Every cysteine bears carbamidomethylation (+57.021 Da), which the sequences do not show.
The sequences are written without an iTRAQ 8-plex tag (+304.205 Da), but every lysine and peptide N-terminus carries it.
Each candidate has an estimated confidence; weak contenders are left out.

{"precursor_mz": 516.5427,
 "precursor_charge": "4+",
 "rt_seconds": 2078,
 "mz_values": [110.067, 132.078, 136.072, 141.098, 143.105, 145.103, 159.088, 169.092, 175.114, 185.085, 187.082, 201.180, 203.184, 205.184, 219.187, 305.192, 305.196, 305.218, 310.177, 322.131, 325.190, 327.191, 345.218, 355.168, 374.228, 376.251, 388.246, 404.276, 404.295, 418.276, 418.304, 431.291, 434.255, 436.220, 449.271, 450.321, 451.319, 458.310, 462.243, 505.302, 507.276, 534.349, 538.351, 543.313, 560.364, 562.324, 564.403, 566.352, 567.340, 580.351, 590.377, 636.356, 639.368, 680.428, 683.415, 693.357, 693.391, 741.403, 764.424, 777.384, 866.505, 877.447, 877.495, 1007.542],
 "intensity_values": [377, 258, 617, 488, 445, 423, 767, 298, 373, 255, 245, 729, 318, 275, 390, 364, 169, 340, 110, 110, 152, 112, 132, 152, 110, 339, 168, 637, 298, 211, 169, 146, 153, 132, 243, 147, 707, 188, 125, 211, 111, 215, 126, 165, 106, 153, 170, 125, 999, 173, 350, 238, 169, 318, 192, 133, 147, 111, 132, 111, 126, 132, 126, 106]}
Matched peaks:
y1	451.32
y3	639.37
b1	404.28
b2	567.34
b3	680.43
b4	866.51
imm Y	136.07
Candidate: VYLWPASTTTGMK
Chance of being right: 98%
Could also be: none close
Error: +1.7 ppm
Intensity explained: 22%
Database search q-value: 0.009
Neutral mass: 2062.142 Da
Stretches of unproven order: P5-T10, G11-M12

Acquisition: The sample originates from Arachis hypogaea. Sample conditions: run type: fraction series; material: shell; extract: high-pH reversed-phase peptide fraction; itraq channels: mixed treatment conditions. The sample was digested using trypsin. Data were collected on TripleTOF 5600.